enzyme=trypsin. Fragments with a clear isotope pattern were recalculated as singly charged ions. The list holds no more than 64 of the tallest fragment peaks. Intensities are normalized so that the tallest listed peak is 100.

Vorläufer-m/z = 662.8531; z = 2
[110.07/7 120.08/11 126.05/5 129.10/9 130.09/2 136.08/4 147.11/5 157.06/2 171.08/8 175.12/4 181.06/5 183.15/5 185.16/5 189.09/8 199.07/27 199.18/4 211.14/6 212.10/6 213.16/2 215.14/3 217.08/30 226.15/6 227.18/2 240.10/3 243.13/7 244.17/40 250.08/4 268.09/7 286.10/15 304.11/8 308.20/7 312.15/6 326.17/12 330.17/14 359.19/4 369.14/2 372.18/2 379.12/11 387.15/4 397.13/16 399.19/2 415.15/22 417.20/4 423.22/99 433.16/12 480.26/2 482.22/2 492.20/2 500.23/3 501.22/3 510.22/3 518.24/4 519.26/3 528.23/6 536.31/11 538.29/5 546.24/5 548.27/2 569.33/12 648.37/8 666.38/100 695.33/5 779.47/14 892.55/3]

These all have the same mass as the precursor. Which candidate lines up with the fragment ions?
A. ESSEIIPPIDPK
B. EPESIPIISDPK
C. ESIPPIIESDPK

Answer: A

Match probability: 0.99
Peak labels: 129.10 is y1-H2O | 130.09 is y1-NH3 | 147.11 is y1 | 183.15 is internal IP-CO | 189.09 is a2 | 199.07 is b2-H2O | 199.18 is internal II-CO | 211.14 is internal IP | 215.14 is internal EI-CO | 217.08 is b2 | 226.15 is y2-H2O | 227.18 is internal II | 243.13 is internal EI | 244.17 is y2 | 286.10 is b3-H2O | 304.11 is b3 | 308.20 is internal IPP | 312.15 is internal SEI-H2O | 326.17 is internal PID | 330.17 is internal SEI | 359.19 is y3 | 415.15 is b4-H2O | 417.20 is internal SSEI | 423.22 is internal PPID | 433.16 is b4 | 518.24 is a5 | 528.23 is b5-H2O | 546.24 is b5 | 569.33 is y5 | 648.37 is y6-H2O | 666.38 is y6 | 779.47 is y7 | 892.55 is y8